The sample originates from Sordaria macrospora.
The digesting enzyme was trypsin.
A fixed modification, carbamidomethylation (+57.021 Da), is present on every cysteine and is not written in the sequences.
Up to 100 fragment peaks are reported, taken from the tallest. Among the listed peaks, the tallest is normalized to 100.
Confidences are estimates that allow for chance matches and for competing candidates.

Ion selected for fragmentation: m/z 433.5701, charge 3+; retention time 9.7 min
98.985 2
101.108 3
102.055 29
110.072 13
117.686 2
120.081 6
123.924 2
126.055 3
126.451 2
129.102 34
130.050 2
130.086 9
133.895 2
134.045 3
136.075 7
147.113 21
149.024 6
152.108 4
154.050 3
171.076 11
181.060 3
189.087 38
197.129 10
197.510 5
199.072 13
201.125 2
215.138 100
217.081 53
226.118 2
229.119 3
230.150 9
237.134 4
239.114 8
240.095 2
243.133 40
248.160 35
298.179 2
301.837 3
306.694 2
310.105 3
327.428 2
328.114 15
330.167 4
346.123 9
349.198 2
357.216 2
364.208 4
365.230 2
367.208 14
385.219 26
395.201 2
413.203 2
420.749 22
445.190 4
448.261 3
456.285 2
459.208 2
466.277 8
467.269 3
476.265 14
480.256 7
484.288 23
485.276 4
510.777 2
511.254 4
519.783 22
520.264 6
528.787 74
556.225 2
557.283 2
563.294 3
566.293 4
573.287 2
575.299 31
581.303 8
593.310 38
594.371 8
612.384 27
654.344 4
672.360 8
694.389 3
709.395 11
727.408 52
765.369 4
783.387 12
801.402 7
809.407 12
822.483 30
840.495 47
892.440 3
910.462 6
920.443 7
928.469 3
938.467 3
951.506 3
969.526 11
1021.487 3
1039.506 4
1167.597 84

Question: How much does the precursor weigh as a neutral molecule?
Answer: With 1.00728 as the proton mass, (m/z − 1.00728) × 3 = 1297.688 Da.

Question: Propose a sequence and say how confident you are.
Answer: LESELDKVHTK
Estimated confidence: 0.99

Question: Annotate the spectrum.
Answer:
a2: 215.138
y10-H2O: 1167.597
y9 2+: 528.787
int ES: 217.081
y6: 727.408
y7: 840.495
b2: 243.133
int ES-CO: 189.087
y10 2+: 593.310
y2: 248.160
y1-H2O: 129.102
y7-H2O: 822.483
imm(E): 102.055
y5: 612.384
y3: 385.219
y4: 484.288
y9-H2O 2+: 519.783
y7 2+: 420.749
y1: 147.113
int ESE-H2O: 328.114
y3-H2O: 367.208
y8-H2O 2+: 476.265
imm(H): 110.072
int ES-H2O: 199.072
y6-H2O: 709.395
y1-NH3: 130.086
y2-H2O: 230.150
int ESE: 346.123
y4-H2O: 466.277
int HT: 239.114
y5-H2O: 594.371
int DKVH: 480.256
int SELD: 445.190
b3: 330.167
y8 2+: 485.276
y6 2+: 364.208
int VH: 237.134
int LD: 229.119
imm(K): 101.108
y5 2+: 306.694
b4: 459.208
int KVH: 365.230
int LDKV: 456.285
y5-NH3 2+: 298.179